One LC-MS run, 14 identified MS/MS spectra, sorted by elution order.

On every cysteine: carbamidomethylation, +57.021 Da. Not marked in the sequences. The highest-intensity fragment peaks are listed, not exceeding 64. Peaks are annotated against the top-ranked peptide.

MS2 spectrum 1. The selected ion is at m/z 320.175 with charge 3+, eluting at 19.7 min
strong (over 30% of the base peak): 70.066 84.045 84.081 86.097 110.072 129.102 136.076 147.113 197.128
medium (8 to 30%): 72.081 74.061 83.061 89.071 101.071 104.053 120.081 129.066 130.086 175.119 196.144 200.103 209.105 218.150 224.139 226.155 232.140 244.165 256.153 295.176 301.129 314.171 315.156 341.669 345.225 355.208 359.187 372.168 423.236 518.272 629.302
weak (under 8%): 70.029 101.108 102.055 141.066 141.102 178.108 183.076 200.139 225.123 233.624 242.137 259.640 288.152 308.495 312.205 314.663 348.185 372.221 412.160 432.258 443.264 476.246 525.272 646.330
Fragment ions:
mz,ion
147.113,y1
74.061,y1++
218.150,y2
355.208,y3
178.108,y3++
518.272,y4
259.640,y4++
646.330,y5
359.187,y6++
129.102,y1-H2O
130.086,y1-NH3
200.139,y2-H2O
629.302,y5-NH3
315.156,y5-NH3++
224.139,b2-H2O
225.123,b2-NH3
295.176,b3-H2O
423.236,b4-H2O
101.071,a1
314.171,prec-H2O+++
200.103,int(AQ)
209.105,int(HA)
301.129,int(YH)
372.168,int(YHA)
84.045,imm(Q-NH3)
84.081,imm(K-NH3)
86.097,imm(L/I)
101.108,imm(K)
110.072,imm(H)
136.076,imm(Y)
Top candidate: QLAQYHAK (99%)
Calculated monoisotopic mass: 957.5032 Da

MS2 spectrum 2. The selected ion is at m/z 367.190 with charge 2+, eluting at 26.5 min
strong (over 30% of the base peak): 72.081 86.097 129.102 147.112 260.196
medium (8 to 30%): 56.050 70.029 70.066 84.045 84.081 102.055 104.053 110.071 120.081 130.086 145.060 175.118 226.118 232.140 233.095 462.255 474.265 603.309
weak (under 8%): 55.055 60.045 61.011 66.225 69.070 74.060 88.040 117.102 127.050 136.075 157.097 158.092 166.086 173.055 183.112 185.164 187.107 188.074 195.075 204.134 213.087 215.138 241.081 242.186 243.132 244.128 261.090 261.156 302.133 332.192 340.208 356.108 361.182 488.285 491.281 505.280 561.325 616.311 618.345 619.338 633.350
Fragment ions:
mz,ion
147.112,y1
302.133,b3
129.102,y1-H2O
130.086,y1-NH3
603.309,y6-NH3
187.107,a2
226.118,int(SGV-H2O)
244.128,int(SGV)
60.045,imm(S)
72.081,imm(V)
74.060,imm(T)
84.045,imm(E-H2O)
84.081,imm(K-NH3)
102.055,imm(E)
Top candidate: (ac)-ATSGVEK (85%)
Calculated monoisotopic mass: 732.3654 Da

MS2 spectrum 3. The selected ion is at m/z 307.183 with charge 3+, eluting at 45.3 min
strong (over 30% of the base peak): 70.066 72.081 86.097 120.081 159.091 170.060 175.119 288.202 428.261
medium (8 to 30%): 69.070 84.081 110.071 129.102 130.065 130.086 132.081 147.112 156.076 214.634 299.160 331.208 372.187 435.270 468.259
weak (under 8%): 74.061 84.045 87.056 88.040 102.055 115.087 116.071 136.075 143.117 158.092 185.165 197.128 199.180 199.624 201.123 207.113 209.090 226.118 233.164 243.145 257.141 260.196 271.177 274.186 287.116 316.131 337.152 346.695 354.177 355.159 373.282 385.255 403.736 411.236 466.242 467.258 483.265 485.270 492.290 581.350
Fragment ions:
mz,ion
175.119,y1
288.202,y2
435.270,y3
243.145,b2
372.187,b3
485.270,b4
158.092,y1-NH3
271.177,y2-NH3
226.118,b2-NH3
354.177,b3-H2O
355.159,b3-NH3
467.258,b4-H2O
87.056,a1
84.045,imm(E-H2O)
84.081,imm(K-NH3)
86.097,imm(L/I)
102.055,imm(E)
120.081,imm(F)
Top candidate: NKEIFLR (98%)
Calculated monoisotopic mass: 918.5287 Da

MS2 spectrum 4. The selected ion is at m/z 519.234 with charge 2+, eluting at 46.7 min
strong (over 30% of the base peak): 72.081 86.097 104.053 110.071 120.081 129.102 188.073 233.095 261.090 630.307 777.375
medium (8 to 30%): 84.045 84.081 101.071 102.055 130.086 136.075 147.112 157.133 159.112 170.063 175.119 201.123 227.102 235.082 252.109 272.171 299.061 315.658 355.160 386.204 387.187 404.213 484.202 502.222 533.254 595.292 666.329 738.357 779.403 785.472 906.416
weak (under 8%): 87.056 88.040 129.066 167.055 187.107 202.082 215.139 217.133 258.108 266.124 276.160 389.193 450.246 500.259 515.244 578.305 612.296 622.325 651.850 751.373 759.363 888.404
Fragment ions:
mz,ion
147.112,y1
404.213,y3
533.254,y4
630.307,y5
315.658,y5++
777.375,y6
389.193,y6++
906.416,y7
261.090,b2
129.102,y1-H2O
130.086,y1-NH3
386.204,y3-H2O
387.187,y3-NH3
515.244,y4-H2O
612.296,y5-H2O
759.363,y6-H2O
888.404,y7-H2O
233.095,a2
227.102,int(PE)
258.108,int(EQ)
355.160,int(PEQ)
484.202,int(PEQE)
84.045,imm(E-H2O)
84.081,imm(K-NH3)
101.071,imm(Q)
102.055,imm(E)
104.053,imm(M)
120.081,imm(F)
Top candidate: MEFPEQEK (99%)
Calculated monoisotopic mass: 1036.4535 Da

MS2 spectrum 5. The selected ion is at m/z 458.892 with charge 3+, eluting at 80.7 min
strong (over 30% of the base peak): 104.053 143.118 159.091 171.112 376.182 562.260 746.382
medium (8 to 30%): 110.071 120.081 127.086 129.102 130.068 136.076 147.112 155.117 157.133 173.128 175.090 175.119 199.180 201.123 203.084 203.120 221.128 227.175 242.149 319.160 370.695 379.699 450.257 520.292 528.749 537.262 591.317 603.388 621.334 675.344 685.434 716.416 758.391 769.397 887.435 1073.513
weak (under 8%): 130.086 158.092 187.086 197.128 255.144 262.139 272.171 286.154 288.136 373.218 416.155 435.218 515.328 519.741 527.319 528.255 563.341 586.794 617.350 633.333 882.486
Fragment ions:
mz,ion
147.112,y1
262.139,y2
201.123,b2
129.102,y1-H2O
130.086,y1-NH3
173.128,a2
120.081,imm(F)
136.076,imm(Y)
Top candidate: TVTDFCYLLDK (90%)
Calculated monoisotopic mass: 1373.6537 Da

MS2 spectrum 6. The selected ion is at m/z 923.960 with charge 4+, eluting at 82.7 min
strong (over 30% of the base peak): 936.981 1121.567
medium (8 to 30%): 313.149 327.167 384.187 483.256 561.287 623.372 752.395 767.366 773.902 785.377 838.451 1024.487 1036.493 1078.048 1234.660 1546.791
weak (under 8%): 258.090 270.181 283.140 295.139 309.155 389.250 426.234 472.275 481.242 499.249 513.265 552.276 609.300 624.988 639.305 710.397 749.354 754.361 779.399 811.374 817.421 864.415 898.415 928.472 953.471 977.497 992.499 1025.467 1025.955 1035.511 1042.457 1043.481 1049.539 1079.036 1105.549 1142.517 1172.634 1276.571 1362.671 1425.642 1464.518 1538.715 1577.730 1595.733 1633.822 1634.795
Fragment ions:
mz,ion
389.250,y3
710.397,y6
838.451,y7
953.471,y8
1121.567,y10
561.287,y10++
1234.660,y11
1546.791,y14
773.902,y14++
1633.822,y15
817.421,y15++
936.981,y18++
624.988,y18+++
1049.539,y20++
1078.048,y21++
499.249,b6
785.377,b9
1042.457,b11
1425.642,b15
1538.715,b16
1595.733,b17
552.276,y10-H2O++
928.472,y18-NH3++
992.499,y19-NH3++
481.242,b6-H2O
609.300,b7-H2O
767.366,b9-H2O
864.415,b10-H2O
1577.730,b17-H2O
258.090,int(PC)
283.140,int(GPQ)
295.139,int(PSQ-H2O)
313.149,int(PSQ)
327.167,int(PAAS)
384.187,int(QGTP)
426.234,int(PSQL)
483.256,int(PGSIQ)
Top candidate: GSPGSIQGTPCPGTQLGPQPAASPSQLPADQSPHTLR (90%)
Calculated monoisotopic mass: 3691.8013 Da

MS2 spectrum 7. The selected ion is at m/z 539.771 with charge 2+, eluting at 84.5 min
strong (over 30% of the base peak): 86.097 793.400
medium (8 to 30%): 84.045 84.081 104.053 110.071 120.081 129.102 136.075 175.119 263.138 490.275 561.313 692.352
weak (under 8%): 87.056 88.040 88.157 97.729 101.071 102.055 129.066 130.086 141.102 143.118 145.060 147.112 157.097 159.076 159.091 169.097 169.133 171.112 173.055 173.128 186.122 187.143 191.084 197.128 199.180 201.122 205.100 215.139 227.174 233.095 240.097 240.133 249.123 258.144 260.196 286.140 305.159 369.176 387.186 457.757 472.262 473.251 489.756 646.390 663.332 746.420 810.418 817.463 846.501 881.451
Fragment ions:
mz,ion
175.119,y1
490.275,y4
561.313,y5
692.352,y6
793.400,y7
173.055,b2
286.140,b3
387.186,b4
305.159,y2-NH3
472.262,y4-H2O
473.251,y4-NH3
369.176,b4-H2O
88.040,a1
145.060,a2
258.144,a3
141.102,int(AP-CO)
143.118,int(GI-CO)
169.097,int(AP)
171.112,int(GI)
187.143,int(IT-CO)
197.128,int(IT-H2O)
205.100,int(TM-CO)
215.139,int(IT)
233.095,int(TM)
240.133,int(APA)
86.097,imm(L/I)
104.053,imm(M)
120.081,imm(F)
Top candidate: DGITMAPAFR (99%)
Calculated monoisotopic mass: 1077.5277 Da

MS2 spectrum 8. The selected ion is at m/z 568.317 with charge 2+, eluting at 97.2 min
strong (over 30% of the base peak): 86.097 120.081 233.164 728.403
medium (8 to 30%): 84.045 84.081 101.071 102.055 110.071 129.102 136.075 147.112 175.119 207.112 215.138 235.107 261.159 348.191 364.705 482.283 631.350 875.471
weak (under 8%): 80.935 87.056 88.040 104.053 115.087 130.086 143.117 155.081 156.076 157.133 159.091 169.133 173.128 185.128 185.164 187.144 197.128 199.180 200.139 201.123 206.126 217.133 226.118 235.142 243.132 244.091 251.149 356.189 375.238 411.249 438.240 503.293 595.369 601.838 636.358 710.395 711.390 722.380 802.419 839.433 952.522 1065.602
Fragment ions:
mz,ion
175.119,y1
375.238,y3
503.293,y4
631.350,y5
728.403,y6
364.705,y6++
875.471,y7
438.240,y7++
261.159,b2
710.395,y6-H2O
356.189,y6-NH3++
233.164,a2
173.128,int(SL-CO)
201.123,int(SL)
226.118,int(PQ)
84.045,imm(Q-NH3)
86.097,imm(L/I)
101.071,imm(Q)
120.081,imm(F)
Top candidate: FLFPQQSLR (99%)
Calculated monoisotopic mass: 1134.6186 Da

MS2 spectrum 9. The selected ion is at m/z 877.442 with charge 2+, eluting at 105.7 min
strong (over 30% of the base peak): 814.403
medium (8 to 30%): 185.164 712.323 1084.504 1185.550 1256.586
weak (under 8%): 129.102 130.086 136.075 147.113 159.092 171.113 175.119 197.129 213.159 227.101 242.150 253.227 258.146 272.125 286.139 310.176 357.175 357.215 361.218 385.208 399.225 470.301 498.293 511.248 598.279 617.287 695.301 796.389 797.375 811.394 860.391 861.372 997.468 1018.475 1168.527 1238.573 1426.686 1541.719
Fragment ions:
mz,ion
147.113,y1
310.176,y2
511.248,y4
598.279,y5
712.323,y6
811.394,y7
997.468,y8
1084.504,y9
1185.550,y10
1256.586,y11
1426.686,y13
1541.719,y14
213.159,b2
385.208,b4
498.293,b5
129.102,y1-H2O
130.086,y1-NH3
695.301,y6-NH3
1168.527,y10-NH3
1238.573,y11-H2O
185.164,a2
357.215,a4
242.150,int(GLA)
272.125,int(VDG)
286.139,int(DGL)
357.175,int(DGLA)
136.075,imm(Y)
159.092,imm(W)
Top candidate: LVDGLATSWVNSSNYK (99%)
Calculated monoisotopic mass: 1752.8683 Da

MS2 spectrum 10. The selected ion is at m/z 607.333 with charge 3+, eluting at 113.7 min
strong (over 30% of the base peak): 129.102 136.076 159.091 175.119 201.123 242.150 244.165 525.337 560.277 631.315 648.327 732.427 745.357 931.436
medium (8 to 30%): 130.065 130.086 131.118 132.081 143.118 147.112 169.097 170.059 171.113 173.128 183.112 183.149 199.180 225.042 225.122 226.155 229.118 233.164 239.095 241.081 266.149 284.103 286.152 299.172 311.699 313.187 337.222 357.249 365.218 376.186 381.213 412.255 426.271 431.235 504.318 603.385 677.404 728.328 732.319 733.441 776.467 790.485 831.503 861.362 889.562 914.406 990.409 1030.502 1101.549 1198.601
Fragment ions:
mz,ion
175.119,y1
431.235,y3
560.277,y4
631.315,y5
745.357,y6
931.436,y7
1030.502,y8
1101.549,y9
1198.601,y10
648.327,y11++
242.150,b2
313.187,b3
412.255,b4
525.337,b5
790.485,b8
286.152,y2-NH3
728.328,y6-NH3
914.406,y7-NH3
225.122,b2-NH3
143.118,int(AV-CO)
169.097,int(PA)
171.113,int(AV)
266.149,int(PPA)
299.172,int(QAV)
365.218,int(PPAV)
159.091,imm(W)
Top candidate: LQAVLPPAVWNAEQQR (99%)
Calculated monoisotopic mass: 1818.9741 Da

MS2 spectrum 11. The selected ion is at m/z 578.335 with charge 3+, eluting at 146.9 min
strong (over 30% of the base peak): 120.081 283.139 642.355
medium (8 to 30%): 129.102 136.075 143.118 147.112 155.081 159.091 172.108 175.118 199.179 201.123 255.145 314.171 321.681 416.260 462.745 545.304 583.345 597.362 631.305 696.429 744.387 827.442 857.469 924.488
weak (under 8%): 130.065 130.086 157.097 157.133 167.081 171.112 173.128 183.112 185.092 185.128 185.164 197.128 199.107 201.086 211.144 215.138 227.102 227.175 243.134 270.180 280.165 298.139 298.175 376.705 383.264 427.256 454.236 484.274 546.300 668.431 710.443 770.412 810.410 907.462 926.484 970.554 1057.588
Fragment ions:
mz,ion
175.118,y1
416.260,y4
545.304,y5
642.355,y6
321.681,y6++
770.412,y7
827.442,y8
924.488,y9
462.745,y9++
157.097,b2
270.180,b3
383.264,b4
583.345,b6
696.429,b7
376.705,y7-H2O++
810.410,y8-NH3
907.462,y9-NH3
454.236,y9-NH3++
129.102,a2
668.431,a7
143.118,int(GL-CO)
155.081,int(PG)
157.133,int(AL-CO)
171.112,int(GL)
185.128,int(AL)
199.107,int(PE-CO)
199.179,int(LL-CO)
201.086,int(EA)
211.144,int(LP)
215.138,int(LE-CO)
227.102,int(PE)
227.175,int(LL)
243.134,int(LE)
283.139,int(PGQ)
298.139,int(PEA)
314.171,int(LEA)
427.256,int(LLEA)
Top candidate: VGLLEALLPGQPEAVAR (99%)
Calculated monoisotopic mass: 1731.9883 Da

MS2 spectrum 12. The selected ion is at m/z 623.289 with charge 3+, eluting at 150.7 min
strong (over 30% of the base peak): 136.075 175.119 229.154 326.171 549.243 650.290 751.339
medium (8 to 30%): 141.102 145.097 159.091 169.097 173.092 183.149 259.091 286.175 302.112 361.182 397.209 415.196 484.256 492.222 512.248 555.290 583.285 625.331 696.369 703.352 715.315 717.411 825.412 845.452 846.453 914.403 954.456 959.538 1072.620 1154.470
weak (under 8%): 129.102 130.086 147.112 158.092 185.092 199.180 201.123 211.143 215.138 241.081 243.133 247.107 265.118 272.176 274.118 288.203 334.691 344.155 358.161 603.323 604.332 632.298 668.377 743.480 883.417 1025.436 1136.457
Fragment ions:
mz,ion
175.119,y1
361.182,y3
492.222,y4
549.243,y5
650.290,y6
751.339,y7
914.403,y8
169.097,b2
397.209,b4
583.285,b5
696.369,b6
825.412,b7
954.456,b8
158.092,y1-NH3
344.155,y3-NH3
1025.436,y9-H2O
1154.470,y10-H2O
141.102,a2
555.290,a5
668.377,a6
183.149,int(PI-CO)
211.143,int(PI)
215.138,int(IE-CO)
241.081,int(EE-H2O)
243.133,int(IE)
247.107,int(YT-H2O)
259.091,int(EE)
265.118,int(YT)
274.118,int(DW-CO)
302.112,int(DW)
326.171,int(PID)
415.196,int(IDW)
512.248,int(PIDW)
625.331,int(PIDWI)
136.075,imm(Y)
159.091,imm(W)
Top candidate: APIDWIEEYTTGMADR (99%)
Calculated monoisotopic mass: 1866.8458 Da

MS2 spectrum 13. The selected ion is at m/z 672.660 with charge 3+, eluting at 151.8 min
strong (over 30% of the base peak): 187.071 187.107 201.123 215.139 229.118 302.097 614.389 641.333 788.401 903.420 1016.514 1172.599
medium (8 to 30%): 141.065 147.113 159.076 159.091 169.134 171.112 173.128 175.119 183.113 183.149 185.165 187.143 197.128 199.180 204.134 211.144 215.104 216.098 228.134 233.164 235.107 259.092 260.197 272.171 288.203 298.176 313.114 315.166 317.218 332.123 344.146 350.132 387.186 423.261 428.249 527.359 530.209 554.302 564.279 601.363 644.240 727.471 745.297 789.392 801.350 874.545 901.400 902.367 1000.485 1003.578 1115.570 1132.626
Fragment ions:
mz,ion
147.113,y1
260.197,y2
423.261,y3
554.302,y4
641.333,y5
788.401,y6
903.420,y7
1016.514,y8
1115.570,y9
1172.599,y10
187.071,b2
302.097,b3
530.209,b5
745.297,b7
901.400,b9
159.076,a2
315.166,int(SQV)
332.123,int(DFS-H2O)
344.146,int(DLD)
350.132,int(DFS)
Top candidate: GEDLDSQVGVIDFSMYLK (99%)
Calculated monoisotopic mass: 2014.9558 Da

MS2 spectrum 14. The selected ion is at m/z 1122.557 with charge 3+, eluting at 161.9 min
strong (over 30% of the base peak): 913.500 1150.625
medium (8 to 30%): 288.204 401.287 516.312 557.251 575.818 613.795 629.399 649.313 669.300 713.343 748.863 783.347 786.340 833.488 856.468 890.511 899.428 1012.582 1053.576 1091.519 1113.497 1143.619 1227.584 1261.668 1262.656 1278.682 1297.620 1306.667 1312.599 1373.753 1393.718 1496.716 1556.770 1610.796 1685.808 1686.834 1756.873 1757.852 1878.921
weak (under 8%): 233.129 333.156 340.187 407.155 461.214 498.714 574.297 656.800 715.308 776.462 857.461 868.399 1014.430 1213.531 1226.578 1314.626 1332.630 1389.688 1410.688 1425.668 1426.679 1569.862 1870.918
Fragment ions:
mz,ion
288.204,y2
401.287,y3
516.312,y4
629.399,y5
776.462,y6
833.488,y7
890.511,y8
1053.576,y9
1150.625,y10
575.818,y10++
1278.682,y11
1393.718,y12
1556.770,y13
1685.808,y14
1756.873,y15
868.399,b9
1213.531,b13
1312.599,b14
1425.668,b15
1496.716,b16
1261.668,y11-NH3
407.155,int(YDQ)
1426.679,b15 iso1
Top candidate: AQPPCGGTVNSSGVLALAEYDQPYGGFLDILR (99%)
Calculated monoisotopic mass: 3364.6398 Da

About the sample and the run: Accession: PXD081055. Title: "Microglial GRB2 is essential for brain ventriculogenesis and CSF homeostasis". In terms of species, the sample is from Mus musculus. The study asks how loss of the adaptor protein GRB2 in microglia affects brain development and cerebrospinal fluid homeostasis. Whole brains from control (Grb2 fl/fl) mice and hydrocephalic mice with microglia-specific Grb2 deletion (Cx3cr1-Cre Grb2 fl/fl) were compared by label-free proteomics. Sample details: material: whole brain; genotype: microglia-specific Grb2 knockout (Cx3cr1-Cre Grb2 fl/fl); health: hydrocephalus. The digestion used trypsin. These are HCD spectra acquired on Q Exactive Plus.